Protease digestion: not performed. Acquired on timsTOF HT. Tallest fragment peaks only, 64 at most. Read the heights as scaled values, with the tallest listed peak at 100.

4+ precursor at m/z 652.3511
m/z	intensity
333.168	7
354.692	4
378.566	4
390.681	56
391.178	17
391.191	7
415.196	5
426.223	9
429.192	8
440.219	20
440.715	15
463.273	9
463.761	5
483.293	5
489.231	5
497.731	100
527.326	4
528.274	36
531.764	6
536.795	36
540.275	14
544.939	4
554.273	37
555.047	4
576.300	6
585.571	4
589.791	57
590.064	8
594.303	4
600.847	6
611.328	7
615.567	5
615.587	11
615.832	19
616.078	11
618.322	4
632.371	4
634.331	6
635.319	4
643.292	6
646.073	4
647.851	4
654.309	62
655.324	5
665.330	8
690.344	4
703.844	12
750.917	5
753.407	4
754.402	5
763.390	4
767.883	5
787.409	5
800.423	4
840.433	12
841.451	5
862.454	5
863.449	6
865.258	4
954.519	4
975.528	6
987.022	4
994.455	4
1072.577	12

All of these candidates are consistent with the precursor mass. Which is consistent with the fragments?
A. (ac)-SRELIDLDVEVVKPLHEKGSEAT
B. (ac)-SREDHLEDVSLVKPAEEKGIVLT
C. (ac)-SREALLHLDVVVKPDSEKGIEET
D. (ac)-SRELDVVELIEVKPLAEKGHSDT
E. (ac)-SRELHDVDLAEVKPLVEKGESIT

The answer is (ac)-SRELHDVDLAEVKPLVEKGESIT, option E. The b and y ions that match come to 2 for A, 2 for B, 1 for C, 4 for D and 21 for E.

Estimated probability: 99%
Assignments: [(497.731, "b8++"), (654.309, "b11++"), (589.791, "b10++"), (390.681, "b6++"), (554.273, "b9++"), (528.274, "b4"), (536.795, "y10++"), (440.219, "b7++"), (703.844, "b12++"), (1072.577, "y10"), (665.330, "b5"), (429.192, "DLAE internal"), (333.168, "b5++"), (634.331, "y6"), (975.528, "y9"), (600.847, "y11++"), (415.196, "b3"), (862.454, "y8"), (767.883, "b13++"), (647.851, "parent-H2O++++"), (763.390, "y7"), (987.022, "b17++"), (994.455, "b8")]